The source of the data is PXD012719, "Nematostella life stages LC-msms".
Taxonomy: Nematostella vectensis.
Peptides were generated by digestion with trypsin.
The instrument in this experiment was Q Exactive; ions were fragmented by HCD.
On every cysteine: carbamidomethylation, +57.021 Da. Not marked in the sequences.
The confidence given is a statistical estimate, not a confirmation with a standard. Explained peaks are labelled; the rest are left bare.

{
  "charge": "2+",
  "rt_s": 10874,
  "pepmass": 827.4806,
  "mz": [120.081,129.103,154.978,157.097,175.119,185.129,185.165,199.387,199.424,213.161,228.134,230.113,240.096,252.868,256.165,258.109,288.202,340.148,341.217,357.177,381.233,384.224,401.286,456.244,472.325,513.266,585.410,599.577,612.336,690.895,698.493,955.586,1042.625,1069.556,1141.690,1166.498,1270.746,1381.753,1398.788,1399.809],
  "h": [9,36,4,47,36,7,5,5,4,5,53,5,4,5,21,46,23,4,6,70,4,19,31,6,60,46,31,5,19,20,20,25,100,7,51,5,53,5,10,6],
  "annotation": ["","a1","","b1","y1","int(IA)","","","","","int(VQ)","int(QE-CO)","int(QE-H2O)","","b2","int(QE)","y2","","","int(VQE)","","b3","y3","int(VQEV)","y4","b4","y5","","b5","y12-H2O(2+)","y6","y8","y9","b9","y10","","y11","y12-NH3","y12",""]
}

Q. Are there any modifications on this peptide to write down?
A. Yes, it has carbamylation on the N-terminus.

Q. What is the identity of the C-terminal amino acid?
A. Arginine, R.

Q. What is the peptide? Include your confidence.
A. [Carbamyl]-IVQEVSEQLIALLR (confidence 0.90)